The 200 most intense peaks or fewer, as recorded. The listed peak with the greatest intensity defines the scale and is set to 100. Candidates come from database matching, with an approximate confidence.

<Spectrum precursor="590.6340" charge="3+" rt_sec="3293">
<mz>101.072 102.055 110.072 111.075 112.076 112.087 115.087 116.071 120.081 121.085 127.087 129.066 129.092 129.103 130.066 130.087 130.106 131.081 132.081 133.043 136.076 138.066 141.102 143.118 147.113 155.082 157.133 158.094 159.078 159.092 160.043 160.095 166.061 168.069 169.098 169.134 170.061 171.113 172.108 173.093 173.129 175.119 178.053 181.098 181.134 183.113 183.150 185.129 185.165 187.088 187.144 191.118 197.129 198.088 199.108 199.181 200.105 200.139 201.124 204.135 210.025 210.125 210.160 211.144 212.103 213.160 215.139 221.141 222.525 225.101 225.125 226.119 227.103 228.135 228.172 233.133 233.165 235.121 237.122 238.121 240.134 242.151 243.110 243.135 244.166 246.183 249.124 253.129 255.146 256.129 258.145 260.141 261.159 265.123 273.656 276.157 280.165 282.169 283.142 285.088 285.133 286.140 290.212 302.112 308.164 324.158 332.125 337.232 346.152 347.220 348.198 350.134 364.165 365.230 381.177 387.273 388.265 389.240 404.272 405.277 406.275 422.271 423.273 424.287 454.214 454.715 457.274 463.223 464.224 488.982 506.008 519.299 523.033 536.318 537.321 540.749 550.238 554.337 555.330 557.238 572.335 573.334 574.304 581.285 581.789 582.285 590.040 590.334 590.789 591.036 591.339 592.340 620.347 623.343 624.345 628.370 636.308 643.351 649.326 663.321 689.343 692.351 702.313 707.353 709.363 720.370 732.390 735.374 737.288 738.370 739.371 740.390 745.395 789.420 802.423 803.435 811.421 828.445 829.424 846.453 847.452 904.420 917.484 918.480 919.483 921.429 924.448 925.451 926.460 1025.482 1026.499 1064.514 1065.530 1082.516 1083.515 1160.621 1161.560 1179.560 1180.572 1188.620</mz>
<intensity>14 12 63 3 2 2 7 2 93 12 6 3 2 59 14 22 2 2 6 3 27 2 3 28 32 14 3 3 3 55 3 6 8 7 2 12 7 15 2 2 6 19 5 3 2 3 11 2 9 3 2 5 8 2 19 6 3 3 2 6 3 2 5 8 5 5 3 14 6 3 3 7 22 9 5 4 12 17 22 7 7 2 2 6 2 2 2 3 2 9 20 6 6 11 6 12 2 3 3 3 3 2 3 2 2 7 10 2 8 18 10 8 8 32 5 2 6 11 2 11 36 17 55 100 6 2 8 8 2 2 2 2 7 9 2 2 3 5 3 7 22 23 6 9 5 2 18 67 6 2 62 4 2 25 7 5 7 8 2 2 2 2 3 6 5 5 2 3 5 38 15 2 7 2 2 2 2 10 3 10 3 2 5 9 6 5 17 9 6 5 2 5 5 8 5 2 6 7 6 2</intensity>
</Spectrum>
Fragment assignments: imm E = 102.055, imm H = 110.072, imm H isotope = 111.075, imm F = 120.081, imm F isotope = 121.085, y1-H2O = 129.103, y2-NH3(2+) = 130.066, y1-NH3 = 130.087, y1-H2O isotope = 130.106, y1 = 147.113, imm W = 159.092, imm W isotope = 160.095, b2-H2O = 210.160, b2-NH3 = 211.144, b2 = 228.172, internal PGT-H2O = 238.121, internal PGT = 256.129, y2-H2O = 258.145, y4-NH3(2+) = 260.141, y2 = 276.157, internal PEP = 324.158, internal DSF-H2O = 332.125, a3 = 337.232, internal HPE-H2O = 346.152, b3-H2O = 347.220, b3-NH3 = 348.198, internal DSF = 350.134, internal HPE = 364.165, b3 = 365.230, internal PEPG = 381.177, y3 = 389.240, y7-NH3(2+) = 454.214, y7-NH3(2+) isotope = 454.715, internal DSFL = 463.223, internal DSFL isotope = 464.224, y4 = 536.318, y4 isotope = 537.321, internal PGTWD = 557.238, b5-NH3 = 574.304, y10-H2O(2+) = 581.285, y10-H2O(2+) isotope = 581.789, y5 = 623.343, y5 isotope = 624.345, y6-H2O = 720.370, y6 = 738.370, y6 isotope = 739.371, b7 = 745.395, b8-H2O = 828.445, b8-NH3 = 829.424, b8 = 846.453, b8 isotope = 847.452, y7 = 924.448, y7 isotope = 925.451, y7 2nd isotope = 926.460, y8 = 1025.482, y9-H2O = 1064.514, y9 = 1082.516, y9 isotope = 1083.515, y10-H2O = 1161.560, y10 = 1179.560, y10 isotope = 1180.572
Proposed peptide: KVHPEPGTWDSFLEK
Reliability: almost certain, 99%
Mods: none | Chemical formula: C82H120N20O24 | Mass error: +1.0 ppm | Cleavages seen: 12 of 14 | Taxon: Homo sapiens

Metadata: Sample origin: Homo sapiens. Conditions of this sample: material: liver tissue; method: LC-MS/MS, Q Exactive HF. Fragmentation was done with HCD.